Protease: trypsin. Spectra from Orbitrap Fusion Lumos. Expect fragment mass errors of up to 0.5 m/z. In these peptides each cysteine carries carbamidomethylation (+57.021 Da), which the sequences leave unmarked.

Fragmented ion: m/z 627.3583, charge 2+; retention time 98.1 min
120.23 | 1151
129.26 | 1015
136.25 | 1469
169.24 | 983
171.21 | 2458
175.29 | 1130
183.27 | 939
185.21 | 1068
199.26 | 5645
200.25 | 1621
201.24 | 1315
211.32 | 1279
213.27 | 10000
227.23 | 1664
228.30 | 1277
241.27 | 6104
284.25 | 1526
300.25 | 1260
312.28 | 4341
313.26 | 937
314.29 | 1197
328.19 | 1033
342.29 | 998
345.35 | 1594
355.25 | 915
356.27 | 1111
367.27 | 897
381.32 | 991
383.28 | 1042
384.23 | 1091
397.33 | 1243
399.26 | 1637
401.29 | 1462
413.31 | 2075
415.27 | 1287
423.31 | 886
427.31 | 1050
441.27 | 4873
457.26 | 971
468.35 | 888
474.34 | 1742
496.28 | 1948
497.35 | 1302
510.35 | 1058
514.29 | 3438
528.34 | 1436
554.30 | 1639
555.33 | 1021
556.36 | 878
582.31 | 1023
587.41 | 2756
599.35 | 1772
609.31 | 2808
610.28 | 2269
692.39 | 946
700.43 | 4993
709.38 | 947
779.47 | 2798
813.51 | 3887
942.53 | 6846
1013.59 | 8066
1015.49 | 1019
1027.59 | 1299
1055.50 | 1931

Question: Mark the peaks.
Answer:
mz,ion
175.29,y1
213.27,a2
241.27,b2
284.25,a3
312.28,b3
328.19,y3-NH3
345.35,y3
413.31,a4
423.31,b4-H2O
441.27,b4
457.26,y4-NH3
474.34,y4
554.30,b5
587.41,y5
700.43,y6
813.51,y7
942.53,y8
1013.59,y9

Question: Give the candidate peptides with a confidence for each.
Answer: (+26.02)-DVAEILLEGLR [0.90]

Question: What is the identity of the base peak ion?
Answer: The peak at m/z 213.27 is a2: the first 2 residues (DV), charge 1+, minus CO.

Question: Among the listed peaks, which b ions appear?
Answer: b2, b3, b4 and b5.

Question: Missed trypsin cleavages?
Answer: None.